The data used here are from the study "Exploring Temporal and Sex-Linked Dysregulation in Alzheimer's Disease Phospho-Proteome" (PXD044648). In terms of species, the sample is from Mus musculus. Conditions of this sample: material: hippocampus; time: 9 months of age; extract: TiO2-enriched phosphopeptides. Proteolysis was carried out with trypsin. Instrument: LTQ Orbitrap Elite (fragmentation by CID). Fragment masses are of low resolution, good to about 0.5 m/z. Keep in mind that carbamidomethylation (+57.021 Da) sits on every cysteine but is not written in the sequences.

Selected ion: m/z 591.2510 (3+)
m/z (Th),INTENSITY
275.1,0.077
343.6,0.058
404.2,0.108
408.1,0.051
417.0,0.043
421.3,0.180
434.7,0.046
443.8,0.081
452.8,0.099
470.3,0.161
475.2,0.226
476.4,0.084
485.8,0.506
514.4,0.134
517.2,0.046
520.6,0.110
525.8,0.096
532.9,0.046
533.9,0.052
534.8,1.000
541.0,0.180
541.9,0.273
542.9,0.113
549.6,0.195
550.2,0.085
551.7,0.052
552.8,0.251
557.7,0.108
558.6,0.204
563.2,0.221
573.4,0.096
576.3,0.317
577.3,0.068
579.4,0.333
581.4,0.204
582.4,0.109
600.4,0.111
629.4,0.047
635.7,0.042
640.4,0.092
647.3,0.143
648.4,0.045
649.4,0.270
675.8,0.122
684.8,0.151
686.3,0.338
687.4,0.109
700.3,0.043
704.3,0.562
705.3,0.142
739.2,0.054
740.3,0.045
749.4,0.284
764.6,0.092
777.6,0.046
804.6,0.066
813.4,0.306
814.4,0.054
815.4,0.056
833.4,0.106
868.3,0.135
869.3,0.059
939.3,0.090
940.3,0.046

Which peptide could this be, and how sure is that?
KES(ph)GEGAEAEGATAEGAK, very high

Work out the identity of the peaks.
b10++: 534.8
y8: 704.3
b10-H3PO4++: 485.8
y8-H2O: 686.3
y6: 576.3
b17++: 813.4
b15++: 749.4
b13++: 649.4
y12++: 552.8
y5: 475.2
b11++: 563.2
y13++: 581.4
precursor-H3PO4+++: 558.6
b12-H3PO4++: 549.6
b9-H3PO4++: 421.3
b9++: 470.3
b14++: 684.8
y7: 647.3
y8 M+1: 705.3
b8: 868.3
b11-H3PO4++: 514.4
b14-H2O++: 675.8
b13-H3PO4++: 600.4
y8-H2O M+1: 687.4
y4: 404.2
y9: 833.4
y10++: 452.8
b10-H2O++: 525.8
b13-H2O++: 640.4
b17-H3PO4++: 764.6
b9: 939.3
y5 M+1: 476.4
y3: 275.1
y6 M+1: 577.3
b8 M+1: 869.3
b7: 739.2
b8++: 434.7
y11++: 517.2
b9 M+1: 940.3
y7 M+1: 648.4
b15-H3PO4++: 700.3
b14-H3PO4++: 635.7

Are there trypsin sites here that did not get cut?
1 missed: after K1.

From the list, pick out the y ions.
y3, y4, y5, y6, y7, y8, y9, y10, y11, y12 and y13.